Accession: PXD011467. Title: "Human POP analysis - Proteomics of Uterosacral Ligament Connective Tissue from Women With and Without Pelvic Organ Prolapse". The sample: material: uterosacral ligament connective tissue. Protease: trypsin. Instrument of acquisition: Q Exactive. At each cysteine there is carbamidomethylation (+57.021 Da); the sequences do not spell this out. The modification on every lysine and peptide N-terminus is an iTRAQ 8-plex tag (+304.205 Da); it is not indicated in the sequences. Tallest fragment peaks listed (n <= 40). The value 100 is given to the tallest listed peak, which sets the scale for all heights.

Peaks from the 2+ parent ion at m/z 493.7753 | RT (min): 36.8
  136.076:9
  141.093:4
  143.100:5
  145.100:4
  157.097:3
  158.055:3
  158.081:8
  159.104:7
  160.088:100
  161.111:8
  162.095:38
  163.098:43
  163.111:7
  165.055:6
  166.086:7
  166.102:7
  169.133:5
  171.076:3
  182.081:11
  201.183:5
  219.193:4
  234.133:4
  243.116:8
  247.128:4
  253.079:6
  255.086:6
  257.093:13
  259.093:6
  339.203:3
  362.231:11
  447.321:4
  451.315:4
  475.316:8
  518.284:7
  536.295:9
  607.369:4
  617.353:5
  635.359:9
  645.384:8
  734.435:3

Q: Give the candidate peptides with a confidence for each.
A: {"GSSVVAY": 0.95}

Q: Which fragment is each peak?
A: 182.081 y1 | 362.231 b1 | 536.295 b3 | 635.359 b4 | 734.435 b5 | 518.284 b3-H2O | 617.353 b4-H2O | 607.369 a4 | 136.076 imm. Y

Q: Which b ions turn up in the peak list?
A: b1, b3, b4 and b5.

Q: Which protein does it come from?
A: Isoform 1 of Four and a half LIM domains protein 1 (FHL1, Q13642-1), residues 234 to 240 (other genes whose proteins hold it: 2).

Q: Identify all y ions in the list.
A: y1.

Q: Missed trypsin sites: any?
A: Count: 0.